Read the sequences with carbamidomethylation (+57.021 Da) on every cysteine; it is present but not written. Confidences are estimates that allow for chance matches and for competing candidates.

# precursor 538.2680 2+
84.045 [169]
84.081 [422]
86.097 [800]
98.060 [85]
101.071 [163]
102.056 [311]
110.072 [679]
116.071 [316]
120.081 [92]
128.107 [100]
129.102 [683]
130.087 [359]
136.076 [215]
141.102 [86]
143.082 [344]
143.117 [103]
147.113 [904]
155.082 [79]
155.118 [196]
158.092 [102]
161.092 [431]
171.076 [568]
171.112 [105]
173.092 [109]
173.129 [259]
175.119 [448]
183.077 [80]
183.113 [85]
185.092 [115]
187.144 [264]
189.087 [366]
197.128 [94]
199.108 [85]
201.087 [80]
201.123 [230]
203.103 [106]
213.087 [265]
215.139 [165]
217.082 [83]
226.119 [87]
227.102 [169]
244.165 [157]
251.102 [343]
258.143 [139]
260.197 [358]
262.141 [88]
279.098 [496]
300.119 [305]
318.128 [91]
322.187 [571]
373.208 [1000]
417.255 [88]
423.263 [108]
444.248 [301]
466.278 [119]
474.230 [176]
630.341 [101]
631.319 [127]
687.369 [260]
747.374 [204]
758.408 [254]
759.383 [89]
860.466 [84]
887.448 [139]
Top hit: STEAGSVAPEK - almost certain, 99%
PTMs: none
Monoisotopic mass: 1074.5193 Da
Precursor mass error: +2.0 ppm
Source protein: Cytochrome c oxidase copper chaperone (cox-17, Q9TZ68)
Protein positions: 8-18
Protein's organism: Caenorhabditis elegans
Stretches of unproven order: S1-T2, S6-V7, P9-E10
What each peak is: y3 (373.21) | y1 (147.11) | y1-H2O (129.10) | b2-H2O (171.08) | a2 (161.09) | immonium K-NH3 (84.08) | b2 (189.09) | y1-NH3 (130.09) | immonium E (102.06) | b3-H2O (300.12) | y4 (444.25) | y7 (687.37) | y8 (758.41) | immonium E-H2O (84.05) | y9 (887.45) | y2-H2O (258.14) | y6 (630.34) | b3 (318.13)

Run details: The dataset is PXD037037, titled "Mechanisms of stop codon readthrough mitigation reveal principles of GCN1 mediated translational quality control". Species listed for the study: Caenorhabditis elegans and Homo sapiens. Cleavage enzyme: trypsin. Instrument: Q Exactive HF, HCD.